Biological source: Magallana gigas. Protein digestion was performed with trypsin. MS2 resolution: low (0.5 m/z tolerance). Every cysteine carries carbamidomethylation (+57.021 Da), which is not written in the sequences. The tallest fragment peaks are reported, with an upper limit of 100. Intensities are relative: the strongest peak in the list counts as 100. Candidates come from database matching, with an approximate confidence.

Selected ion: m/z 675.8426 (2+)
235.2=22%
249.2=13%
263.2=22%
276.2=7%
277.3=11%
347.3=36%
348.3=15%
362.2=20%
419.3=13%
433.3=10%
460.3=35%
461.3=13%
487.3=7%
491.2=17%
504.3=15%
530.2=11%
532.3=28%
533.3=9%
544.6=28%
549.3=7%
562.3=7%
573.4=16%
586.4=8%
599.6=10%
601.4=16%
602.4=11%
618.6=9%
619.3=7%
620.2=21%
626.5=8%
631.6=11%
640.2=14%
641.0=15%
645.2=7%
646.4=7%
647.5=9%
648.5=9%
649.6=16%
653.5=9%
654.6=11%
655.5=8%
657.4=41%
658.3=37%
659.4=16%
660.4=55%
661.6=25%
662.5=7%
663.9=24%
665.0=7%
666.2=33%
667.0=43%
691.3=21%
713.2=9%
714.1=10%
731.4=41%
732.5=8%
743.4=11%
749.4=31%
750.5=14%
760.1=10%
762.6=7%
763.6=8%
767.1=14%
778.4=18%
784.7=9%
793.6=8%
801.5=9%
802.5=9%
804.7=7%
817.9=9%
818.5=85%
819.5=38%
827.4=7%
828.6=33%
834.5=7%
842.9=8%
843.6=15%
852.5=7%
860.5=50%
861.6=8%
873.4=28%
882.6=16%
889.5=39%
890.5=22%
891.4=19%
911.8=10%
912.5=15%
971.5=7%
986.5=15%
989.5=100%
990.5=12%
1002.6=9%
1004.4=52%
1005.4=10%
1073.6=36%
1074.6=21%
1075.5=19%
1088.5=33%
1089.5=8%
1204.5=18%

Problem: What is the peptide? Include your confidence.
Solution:
- DFVEEASLLAEK (very strong)

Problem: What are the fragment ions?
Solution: 235.2 = a2 | 263.2 = b2 | 276.2 = y2 | 347.3 = y3 | 362.2 = b3 | 460.3 = y4 | 461.3 = y4 13C | 491.2 = b4 | 573.4 = y5 | 618.6 = y11++ | 620.2 = b5 | 660.4 = y6 | 661.6 = y6 13C | 667.0 = parent-H2O++ | 691.3 = b6 | 731.4 = y7 | 732.5 = y7 13C | 778.4 = b7 | 860.5 = y8 | 861.6 = y8 13C | 873.4 = b8-H2O | 971.5 = y9-H2O | 986.5 = b9-H2O | 989.5 = y9 | 990.5 = y9 13C | 1004.4 = b9 | 1005.4 = b9 13C | 1088.5 = y10 | 1089.5 = y10 13C | 1204.5 = b11

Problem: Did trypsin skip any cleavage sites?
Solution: Zero.

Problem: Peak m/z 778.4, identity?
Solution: The identity of the m/z 778.4 peak is b7: the first 7 residues (DFVEEAS), charge 1+.